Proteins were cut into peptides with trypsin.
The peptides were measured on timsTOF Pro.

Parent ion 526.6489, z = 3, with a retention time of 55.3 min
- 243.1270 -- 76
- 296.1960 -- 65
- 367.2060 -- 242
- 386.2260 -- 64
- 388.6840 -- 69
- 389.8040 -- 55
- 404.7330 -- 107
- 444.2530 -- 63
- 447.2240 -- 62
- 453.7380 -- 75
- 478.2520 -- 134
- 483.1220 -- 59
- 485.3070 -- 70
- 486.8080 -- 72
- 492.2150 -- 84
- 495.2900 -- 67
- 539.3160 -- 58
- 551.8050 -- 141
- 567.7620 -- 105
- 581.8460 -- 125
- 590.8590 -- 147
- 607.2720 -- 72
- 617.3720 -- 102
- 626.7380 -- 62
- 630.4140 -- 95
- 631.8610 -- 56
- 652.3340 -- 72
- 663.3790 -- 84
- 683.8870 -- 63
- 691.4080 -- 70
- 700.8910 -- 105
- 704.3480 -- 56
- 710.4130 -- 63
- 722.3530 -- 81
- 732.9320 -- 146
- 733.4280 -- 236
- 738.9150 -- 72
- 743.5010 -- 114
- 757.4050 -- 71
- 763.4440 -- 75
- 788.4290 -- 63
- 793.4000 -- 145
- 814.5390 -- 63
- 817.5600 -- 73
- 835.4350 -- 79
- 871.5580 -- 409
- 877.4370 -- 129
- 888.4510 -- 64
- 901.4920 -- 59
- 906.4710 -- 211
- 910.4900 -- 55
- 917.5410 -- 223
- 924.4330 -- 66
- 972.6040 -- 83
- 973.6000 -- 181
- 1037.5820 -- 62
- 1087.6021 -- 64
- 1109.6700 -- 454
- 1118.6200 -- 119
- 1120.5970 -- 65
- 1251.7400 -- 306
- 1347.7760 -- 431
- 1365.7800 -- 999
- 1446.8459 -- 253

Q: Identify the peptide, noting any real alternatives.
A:
1. LVNAAHTGALGLLTVK - 99%

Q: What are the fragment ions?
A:
630.4140 y6
743.5010 y7
814.5390 y8
871.5580 y9
972.6040 y10
486.8080 y10(2+)
1109.6700 y11
590.8590 y12(2+)
1251.7400 y13
1365.7800 y14
732.9320 y15(2+)
835.4350 b9
1118.6200 b12
581.8460 y12-H2O(2+)
617.3720 y13-H2O(2+)
1347.7760 y14-H2O
1446.8459 y15-H2O
733.4280 y15(2+) 13C